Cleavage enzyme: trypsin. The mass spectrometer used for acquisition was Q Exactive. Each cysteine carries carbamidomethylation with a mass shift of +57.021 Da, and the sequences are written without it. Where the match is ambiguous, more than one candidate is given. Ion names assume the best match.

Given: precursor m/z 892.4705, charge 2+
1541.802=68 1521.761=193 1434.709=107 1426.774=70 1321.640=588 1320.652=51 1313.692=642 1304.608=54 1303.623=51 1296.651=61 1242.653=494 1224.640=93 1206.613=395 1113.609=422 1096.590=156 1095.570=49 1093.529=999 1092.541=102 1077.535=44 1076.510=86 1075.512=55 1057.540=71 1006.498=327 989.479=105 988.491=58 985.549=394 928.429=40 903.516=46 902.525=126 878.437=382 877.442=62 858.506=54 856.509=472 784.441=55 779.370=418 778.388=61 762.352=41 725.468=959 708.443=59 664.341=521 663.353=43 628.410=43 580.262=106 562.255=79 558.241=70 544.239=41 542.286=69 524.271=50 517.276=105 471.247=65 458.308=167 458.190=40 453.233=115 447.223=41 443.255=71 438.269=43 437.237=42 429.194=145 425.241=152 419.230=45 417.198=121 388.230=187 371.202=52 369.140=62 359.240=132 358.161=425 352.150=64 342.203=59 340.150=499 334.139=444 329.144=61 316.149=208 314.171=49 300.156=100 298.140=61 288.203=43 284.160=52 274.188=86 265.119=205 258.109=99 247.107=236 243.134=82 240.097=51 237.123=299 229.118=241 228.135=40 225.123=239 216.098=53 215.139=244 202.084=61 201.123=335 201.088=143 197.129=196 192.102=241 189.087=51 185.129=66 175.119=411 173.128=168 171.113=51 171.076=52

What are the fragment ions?
m/z 175.119: y1+ +R
m/z 288.203: y2+ +L
m/z 359.240: y3+ +A
m/z 458.308: y4+ +V
m/z 628.410: y6+ +GI
m/z 725.468: y7+ +P
m/z 856.509: y8+ +M
m/z 985.549: y9+ +E
m/z 1113.609: y10+ +Q
m/z 1242.653: y11+ +E
m/z 1313.692: y12+ +A
m/z 1426.774: y13+ +I
m/z 1541.802: y14+ +D
m/z 243.134: b2+ +EI
m/z 358.161: b3+ +D
m/z 471.247: b4+ +I
m/z 542.286: b5+ +A
m/z 928.429: b8+ +EQE
m/z 708.443: y7-NH3+
m/z 1096.590: y10-NH3+
m/z 1224.640: y11-H2O+
m/z 1296.651: y12-NH3+
m/z 225.123: b2-H2O+
m/z 340.150: b3-H2O+
m/z 453.233: b4-H2O+
m/z 524.271: b5-H2O+
m/z 215.139: a2+
m/z 300.156: DIA internal
m/z 314.171: IAE internal
m/z 329.144: AEQ internal
m/z 342.203: IDI internal
m/z 438.269: PGIVA internal
m/z 458.190: AEQE internal

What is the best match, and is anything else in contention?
{"EIDIAEQEMPGIVALR": "99%"}

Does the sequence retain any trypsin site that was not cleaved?
No missed sites.